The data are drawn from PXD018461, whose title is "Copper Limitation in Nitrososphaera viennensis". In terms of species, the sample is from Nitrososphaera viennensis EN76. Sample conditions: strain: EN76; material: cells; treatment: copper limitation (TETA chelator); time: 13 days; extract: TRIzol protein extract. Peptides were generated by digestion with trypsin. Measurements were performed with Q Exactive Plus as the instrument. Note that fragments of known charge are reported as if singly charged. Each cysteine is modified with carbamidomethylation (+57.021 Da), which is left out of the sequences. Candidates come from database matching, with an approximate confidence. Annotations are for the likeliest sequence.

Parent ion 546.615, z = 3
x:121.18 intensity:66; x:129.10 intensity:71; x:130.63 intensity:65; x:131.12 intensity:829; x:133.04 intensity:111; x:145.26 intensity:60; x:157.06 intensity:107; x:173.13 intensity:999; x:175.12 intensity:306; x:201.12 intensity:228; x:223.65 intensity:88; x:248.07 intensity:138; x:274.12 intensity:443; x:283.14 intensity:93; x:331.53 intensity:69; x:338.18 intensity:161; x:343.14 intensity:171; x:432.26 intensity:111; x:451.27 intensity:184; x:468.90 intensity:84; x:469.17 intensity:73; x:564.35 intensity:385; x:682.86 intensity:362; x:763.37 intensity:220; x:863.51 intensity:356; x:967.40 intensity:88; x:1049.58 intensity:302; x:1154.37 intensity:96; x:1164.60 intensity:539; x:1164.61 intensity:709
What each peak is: 175.12 y1 | 338.18 y2 | 451.27 y3 | 564.35 y4 | 863.51 y7 | 432.26 y7++ | 1049.58 y9 | 1164.60 y10 | 682.86 y12++ | 274.12 b2 | 343.14 b3-H2O | 173.13 int SI-CO | 201.12 int SI | 248.07 int CS | 133.04 immonium C(cam)
Proposed peptide: ICSIDGENGKLIYR (near certain)
Molecular formula: C70H116N20O23S
Calculated monoisotopic mass: 1636.8243 Da
Bond coverage: 8 of 13
Protein match: Citrate synthase (gltA, A0A060HJQ2)
Organism: Nitrososphaera viennensis
Order not shown by the fragments: I1-C2, S3-I4, G6-E7, N8-K10